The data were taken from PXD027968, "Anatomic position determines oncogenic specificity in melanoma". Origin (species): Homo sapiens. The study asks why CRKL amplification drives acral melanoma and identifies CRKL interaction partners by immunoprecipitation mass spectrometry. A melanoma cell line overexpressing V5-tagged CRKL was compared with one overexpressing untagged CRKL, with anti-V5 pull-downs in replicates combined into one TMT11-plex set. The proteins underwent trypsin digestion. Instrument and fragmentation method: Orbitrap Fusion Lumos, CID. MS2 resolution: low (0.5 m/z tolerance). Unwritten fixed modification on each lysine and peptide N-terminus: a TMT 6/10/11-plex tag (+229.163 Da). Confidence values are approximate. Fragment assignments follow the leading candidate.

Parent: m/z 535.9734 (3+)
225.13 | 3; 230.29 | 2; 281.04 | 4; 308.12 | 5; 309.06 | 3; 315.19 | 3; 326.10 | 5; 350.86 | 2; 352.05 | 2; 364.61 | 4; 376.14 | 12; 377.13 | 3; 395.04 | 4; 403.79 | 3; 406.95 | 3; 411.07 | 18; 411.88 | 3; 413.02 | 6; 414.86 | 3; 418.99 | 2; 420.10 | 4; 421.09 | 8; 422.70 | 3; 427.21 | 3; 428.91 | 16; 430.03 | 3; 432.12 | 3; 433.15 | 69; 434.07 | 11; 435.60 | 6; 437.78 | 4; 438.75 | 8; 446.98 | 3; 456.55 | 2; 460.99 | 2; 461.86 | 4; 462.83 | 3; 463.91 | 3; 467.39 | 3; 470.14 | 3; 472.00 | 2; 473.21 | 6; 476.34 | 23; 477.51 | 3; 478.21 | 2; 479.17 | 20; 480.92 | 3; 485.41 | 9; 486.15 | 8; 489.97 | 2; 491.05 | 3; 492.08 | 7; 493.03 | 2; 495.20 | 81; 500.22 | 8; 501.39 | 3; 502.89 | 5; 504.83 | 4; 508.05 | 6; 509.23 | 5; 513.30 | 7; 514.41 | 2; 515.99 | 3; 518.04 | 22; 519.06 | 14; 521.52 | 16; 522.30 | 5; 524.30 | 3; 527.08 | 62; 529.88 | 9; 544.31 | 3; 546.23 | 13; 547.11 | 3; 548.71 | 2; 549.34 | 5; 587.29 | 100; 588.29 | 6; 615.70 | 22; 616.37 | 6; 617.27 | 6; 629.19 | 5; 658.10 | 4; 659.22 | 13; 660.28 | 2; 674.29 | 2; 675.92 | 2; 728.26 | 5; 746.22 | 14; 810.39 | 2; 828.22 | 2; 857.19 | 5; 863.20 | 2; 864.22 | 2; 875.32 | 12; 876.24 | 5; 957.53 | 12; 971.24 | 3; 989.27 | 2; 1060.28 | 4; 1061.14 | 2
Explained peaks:
587.29 b8 2+
495.20 b6 2+
433.15 y2
615.70 b9 2+
546.23 y3
376.14 y1
434.07 y2 M+1
486.15 b6-H2O 2+
438.75 b5 2+
617.27 y4
377.13 y1 M+1
Likeliest peptide: MWEEAIALGK (0.90)
Formula: C68[13C]8H122N14[15N]2O19S | Monoisotopic mass: 1604.9002 Da | Intensity explained: 39% | Backbone bonds with an ion: 5 of 9 | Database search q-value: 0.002 | From protein: Dedicator of cytokinesis protein 1 (DOCK1, Q14185) | Species: Homo sapiens